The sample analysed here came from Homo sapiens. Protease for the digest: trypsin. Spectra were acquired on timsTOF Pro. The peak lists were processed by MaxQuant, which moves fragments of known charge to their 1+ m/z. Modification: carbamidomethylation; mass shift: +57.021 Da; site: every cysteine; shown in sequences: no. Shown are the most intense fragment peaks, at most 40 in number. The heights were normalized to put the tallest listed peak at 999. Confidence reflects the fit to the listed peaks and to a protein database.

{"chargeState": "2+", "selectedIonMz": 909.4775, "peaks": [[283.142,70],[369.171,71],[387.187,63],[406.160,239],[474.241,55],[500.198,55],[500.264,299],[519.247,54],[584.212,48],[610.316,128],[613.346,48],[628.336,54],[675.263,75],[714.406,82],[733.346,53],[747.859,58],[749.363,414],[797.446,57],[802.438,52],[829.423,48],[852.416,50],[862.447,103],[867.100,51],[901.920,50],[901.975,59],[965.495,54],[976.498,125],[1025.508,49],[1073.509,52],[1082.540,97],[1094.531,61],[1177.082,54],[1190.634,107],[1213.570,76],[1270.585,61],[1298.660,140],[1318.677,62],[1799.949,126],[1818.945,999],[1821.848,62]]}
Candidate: EKELQTIFDTLPPMR
Assignment confidence: 0.99
Close rivals: n/a
Formula: C81H132N20O25S
Calculated mass: 1816.9393 Da
Bond coverage: 8 of 14
Protein: Dystrophin (DMD, P11532)
Location: 929-943
Taxon: Homo sapiens
Precursor neutral mass: 1816.940 Da
Order not fixed by the main ion series: E1-E3, T6-I7, P12-R15
Interpreted peaks: b(4) 500.26, b(5)-H2O 610.32, y(8) 976.50, y(10) 1190.63, y(6) 714.41, b(3)-H2O 369.17, b(3) 387.19, b(11) 1318.68, b(5) 628.34, y(5) 613.35, y(7) 829.42